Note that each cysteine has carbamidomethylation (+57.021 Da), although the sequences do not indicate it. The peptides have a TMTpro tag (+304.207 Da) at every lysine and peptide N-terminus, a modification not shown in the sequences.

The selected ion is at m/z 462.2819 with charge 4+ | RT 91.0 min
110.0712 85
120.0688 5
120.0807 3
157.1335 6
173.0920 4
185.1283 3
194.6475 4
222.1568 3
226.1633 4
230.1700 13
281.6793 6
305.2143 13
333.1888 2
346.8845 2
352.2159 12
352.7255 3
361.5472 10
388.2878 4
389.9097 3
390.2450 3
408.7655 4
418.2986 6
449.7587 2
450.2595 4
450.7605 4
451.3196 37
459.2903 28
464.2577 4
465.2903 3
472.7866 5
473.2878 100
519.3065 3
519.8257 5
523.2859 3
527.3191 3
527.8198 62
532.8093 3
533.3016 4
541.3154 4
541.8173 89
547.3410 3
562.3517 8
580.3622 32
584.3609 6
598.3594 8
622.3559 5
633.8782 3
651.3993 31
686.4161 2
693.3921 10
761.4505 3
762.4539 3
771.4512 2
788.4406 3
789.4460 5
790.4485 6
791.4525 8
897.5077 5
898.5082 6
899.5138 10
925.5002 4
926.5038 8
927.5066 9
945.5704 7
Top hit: LERLEHLAEK
Probability correct: 99%
Also possible: none in contention
PTMs: only the fixed ones | Theoretical neutral mass: 1845.0969 Da | Intensity explained: 62% | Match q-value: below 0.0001 | Source protein: Alpha-actinin-2 (ACTN2, P35609) | Position in protein: 396-405 | Species: Homo sapiens | Precursor neutral mass: 1845.098 Da | Residues whose order the peaks leave open: R3-L4
Peak labels:
mz,ion
110.0712,imm(H)
157.1335,internal LA-CO
185.1283,internal LA
226.1633,y1^2+
281.6793,y2-H2O^2+
305.2143,tag ion
361.5472,b6^3+
408.7655,b4^2+
418.2986,b1
451.3196,y1
473.2878,b5^2+
532.8093,b6-H2O^2+
533.3016,b6-NH3^2+
541.8173,b6^2+
547.3410,b2
562.3517,y2-H2O
580.3622,y2
598.3594,b7^2+
633.8782,b8^2+
651.3993,y3
686.4161,b3-NH3
945.5704,b5

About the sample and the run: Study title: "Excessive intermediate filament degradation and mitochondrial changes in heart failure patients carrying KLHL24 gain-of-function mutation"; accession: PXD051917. The sample was obtained from Homo sapiens. The enzyme used for digestion was trypsin. Run on Orbitrap Exploris 480, fragmented with HCD.